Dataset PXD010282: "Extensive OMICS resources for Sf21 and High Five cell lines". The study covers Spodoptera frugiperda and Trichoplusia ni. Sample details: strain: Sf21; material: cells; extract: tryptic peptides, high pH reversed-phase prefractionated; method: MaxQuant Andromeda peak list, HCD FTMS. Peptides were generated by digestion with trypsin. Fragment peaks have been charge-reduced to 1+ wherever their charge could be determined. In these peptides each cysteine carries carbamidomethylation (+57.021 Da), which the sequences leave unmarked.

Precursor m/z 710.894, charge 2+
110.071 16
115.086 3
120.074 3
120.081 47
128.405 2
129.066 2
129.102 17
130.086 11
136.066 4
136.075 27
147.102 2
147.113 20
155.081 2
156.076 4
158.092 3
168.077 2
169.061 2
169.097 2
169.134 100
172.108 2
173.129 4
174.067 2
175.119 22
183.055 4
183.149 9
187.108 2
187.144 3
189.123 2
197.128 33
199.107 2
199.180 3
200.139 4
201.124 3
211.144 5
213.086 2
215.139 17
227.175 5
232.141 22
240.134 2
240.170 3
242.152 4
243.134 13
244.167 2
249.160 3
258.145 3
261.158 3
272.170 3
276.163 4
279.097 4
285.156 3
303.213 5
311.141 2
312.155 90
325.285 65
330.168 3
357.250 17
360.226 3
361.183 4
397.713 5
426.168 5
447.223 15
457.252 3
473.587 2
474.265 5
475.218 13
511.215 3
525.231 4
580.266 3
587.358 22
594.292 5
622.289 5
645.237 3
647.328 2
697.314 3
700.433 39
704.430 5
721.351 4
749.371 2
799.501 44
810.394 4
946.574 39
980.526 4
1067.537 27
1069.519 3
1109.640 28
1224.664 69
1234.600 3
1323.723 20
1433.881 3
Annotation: imm(F) 120.081, imm(Y) 136.075, y1-NH3 158.092, a2 169.134, y1 175.119, b2 197.128, LI-CO internal 199.180, LE-CO internal 215.139, LI internal 227.175, y2 232.141, LE internal 243.134, DY internal 279.097, YF internal 311.141, b3 312.155, FVL internal 360.226, y3 361.183, DYF internal 426.168, a4 447.223, y4 474.265, b4 475.218, VDYF internal 525.231, y5 587.358, a5 594.292, b5 622.289, y6 700.433, b6 721.351, y7 799.501, y8 946.574, y9 1109.640, y10 1224.664, y11 1323.723
Top hit: PVDYFVLILEGR (secure, 99%)
Mods: none
Molecular formula: C68H105N15O18
Intensity explained: 68%
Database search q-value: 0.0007
Measured neutral mass: 1419.773 Da